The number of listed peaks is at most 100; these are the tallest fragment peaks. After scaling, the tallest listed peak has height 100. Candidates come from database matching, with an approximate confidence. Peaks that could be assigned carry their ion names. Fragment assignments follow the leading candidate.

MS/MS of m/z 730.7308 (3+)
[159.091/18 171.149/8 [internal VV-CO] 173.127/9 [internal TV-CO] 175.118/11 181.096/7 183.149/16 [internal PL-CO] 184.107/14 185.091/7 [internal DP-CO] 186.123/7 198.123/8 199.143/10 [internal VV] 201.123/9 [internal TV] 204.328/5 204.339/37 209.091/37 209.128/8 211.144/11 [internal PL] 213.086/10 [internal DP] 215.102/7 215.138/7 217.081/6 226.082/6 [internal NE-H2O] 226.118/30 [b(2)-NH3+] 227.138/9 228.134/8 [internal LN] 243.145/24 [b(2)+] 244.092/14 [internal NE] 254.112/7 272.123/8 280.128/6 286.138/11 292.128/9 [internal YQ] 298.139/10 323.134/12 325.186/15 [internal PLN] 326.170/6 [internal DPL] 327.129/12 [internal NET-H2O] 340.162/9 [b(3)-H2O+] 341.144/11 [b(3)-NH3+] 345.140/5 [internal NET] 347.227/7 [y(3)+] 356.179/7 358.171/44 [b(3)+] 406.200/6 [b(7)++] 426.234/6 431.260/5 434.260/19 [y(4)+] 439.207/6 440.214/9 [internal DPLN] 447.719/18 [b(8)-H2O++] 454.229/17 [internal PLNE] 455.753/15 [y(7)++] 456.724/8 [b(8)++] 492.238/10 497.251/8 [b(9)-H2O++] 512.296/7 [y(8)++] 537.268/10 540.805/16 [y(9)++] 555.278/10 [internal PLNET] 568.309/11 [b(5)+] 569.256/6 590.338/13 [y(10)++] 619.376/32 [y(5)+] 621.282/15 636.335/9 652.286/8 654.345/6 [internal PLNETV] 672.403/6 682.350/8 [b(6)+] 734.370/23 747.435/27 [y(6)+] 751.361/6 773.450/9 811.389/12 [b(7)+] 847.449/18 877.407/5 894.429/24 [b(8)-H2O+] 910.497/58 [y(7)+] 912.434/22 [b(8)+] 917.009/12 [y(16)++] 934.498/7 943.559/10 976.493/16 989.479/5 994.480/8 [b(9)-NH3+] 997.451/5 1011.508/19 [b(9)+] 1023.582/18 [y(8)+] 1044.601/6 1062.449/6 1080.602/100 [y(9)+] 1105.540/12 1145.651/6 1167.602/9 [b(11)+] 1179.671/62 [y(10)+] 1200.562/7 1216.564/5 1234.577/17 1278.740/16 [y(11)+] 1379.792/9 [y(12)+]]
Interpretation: NKDPLNETVVGLYQK[+57.0215]SSLK, 0.90
Chemical formula: C96H160N26O32; Calculated mass: 2189.1692 Da; Error: +0.6 ppm; Cleavages seen: 14 of 18; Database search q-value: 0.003

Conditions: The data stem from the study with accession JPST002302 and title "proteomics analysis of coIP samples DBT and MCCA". The sample derives from Mus musculus. Recorded for this sample: genotype: wild type; treatment: anti-MCCA antibody pull-down. Proteins were proteolysed with trypsin. Spectra from Q Exactive, fragmentation method HCD.